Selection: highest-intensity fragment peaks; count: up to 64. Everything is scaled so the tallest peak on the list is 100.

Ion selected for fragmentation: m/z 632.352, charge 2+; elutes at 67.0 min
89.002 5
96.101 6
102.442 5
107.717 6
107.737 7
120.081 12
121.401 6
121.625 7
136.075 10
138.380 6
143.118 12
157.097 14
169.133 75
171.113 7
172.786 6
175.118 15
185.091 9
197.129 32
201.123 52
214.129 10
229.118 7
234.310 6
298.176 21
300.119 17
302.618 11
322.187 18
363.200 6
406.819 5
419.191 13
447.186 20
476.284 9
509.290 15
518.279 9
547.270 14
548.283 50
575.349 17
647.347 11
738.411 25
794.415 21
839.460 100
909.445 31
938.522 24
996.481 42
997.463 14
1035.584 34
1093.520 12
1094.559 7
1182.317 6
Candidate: DIPVTYVLSTR (almost certain, 99%)
PTMs: none
Molecular formula: C57H94N14O18
Intensity explained: 39%
Backbone bonds with an ion: 8 of 10
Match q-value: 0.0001
Source protein: AB hydrolase-1 domain-containing protein (ASPBRDRAFT_45142, A0A1L9UDX2)
Protein's organism: Aspergillus brasiliensis
Order not shown by the fragments: D1-I2, S9-T10
Peaks accounted for:
89.002 5 ?
96.101 6 ?
102.442 5 ?
107.717 6 ?
107.737 7 ?
120.081 12 ?
121.401 6 ?
121.625 7 ?
136.075 10 Imm-Y
138.380 6 ?
143.118 12 ?
157.097 14 ?
169.133 75 ?
171.113 7 ?
172.786 6 ?
175.118 15 y1
185.091 9 ?
197.129 32 ?
201.123 52 a2
214.129 10 ?
229.118 7 b2
234.310 6 ?
298.176 21 a3
300.119 17 ?
302.618 11 ?
322.187 18 ?
363.200 6 y3
406.819 5 ?
419.191 13 ?
447.186 20 ?
476.284 9 y4
509.290 15 y9-H2O(2+)
518.279 9 ?
547.270 14 ?
548.283 50 ?
575.349 17 y5
647.347 11 ?
738.411 25 y6
794.415 21 ?
839.460 100 y7
909.445 31 ?
938.522 24 y8
996.481 42 ?
997.463 14 ?
1035.584 34 y9
1093.520 12 ?
1094.559 7 ?
1182.317 6 ?
Probable second peptide in the scan: VAPSDFVPEFR, 2+, precursor 632.32. Ions: b2 171.113, y2 322.187, y4 548.283, y5 647.347, y6 794.415, y7 909.445, y8 996.481

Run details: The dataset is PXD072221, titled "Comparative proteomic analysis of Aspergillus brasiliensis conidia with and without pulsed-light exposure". Sampled organism(s): Aspergillus brasiliensis CBS 101740. Conditions of this sample: strain: CBS 101740; material: conidia; treatment: pulsed light; dose: 1.24 J/cm2. The digestion used trypsin. The data come from Q Exactive HF.